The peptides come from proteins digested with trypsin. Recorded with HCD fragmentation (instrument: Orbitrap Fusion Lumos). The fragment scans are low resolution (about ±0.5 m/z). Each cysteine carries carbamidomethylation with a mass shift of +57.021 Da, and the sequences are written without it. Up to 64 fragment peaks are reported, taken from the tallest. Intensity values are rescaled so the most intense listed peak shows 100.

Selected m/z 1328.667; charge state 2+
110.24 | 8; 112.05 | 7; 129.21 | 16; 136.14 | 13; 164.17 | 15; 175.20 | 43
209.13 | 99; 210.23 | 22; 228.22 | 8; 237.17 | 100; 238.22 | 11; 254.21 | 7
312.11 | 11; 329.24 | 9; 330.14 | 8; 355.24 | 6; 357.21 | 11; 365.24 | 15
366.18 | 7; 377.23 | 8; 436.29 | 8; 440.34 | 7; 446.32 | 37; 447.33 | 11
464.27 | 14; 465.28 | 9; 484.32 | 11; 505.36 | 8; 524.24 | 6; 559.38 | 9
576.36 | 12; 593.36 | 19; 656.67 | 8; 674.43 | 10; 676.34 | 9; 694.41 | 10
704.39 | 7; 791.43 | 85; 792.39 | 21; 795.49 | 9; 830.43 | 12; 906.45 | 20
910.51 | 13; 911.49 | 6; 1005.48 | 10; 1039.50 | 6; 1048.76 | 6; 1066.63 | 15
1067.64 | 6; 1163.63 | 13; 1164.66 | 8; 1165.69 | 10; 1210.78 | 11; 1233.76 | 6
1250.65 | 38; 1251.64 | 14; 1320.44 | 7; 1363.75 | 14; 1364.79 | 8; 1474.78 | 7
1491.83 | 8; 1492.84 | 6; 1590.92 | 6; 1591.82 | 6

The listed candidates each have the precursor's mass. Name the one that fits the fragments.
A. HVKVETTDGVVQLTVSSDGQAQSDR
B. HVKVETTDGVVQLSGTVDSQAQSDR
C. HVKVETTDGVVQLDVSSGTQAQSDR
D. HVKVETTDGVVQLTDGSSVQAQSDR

Option: B; peptide: HVKVETTDGVVQLSGTVDSQAQSDR. Compare the matched b and y ions: 19 for A, 23 for B, 19 for C and 19 for D.

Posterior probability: 99%
Annotated peaks: y1 = 175.20, y3 = 377.23, y4 = 505.36, y6 = 704.39, y7 = 791.43, y8 = 906.45, y9 = 1005.48, y11 = 1163.63, y12 = 1250.65, y13 = 1363.75, y14 = 1491.83, y15 = 1590.92, y23++ = 1210.78, b2 = 237.17, b3 = 365.24, b4 = 464.27, b5 = 593.36, b6 = 694.41, b7 = 795.49, b8 = 910.51, b10 = 1066.63, b11 = 1165.69, y5-NH3 = 559.38, y14-NH3 = 1474.78, b4-H2O = 446.32, b6-H2O = 676.34, b10-H2O = 1048.76, a2 = 209.13, a4 = 436.29, y5 or b5-NH3 = 576.36, p-NH3++ = 1320.44, y7 iso1 = 792.39, b8 iso1 = 911.49, b10 iso1 = 1067.64, y11 iso1 = 1164.66, y12 iso1 = 1251.64, y13 iso1 = 1364.79, y14 iso1 = 1492.84, y15 iso1 = 1591.82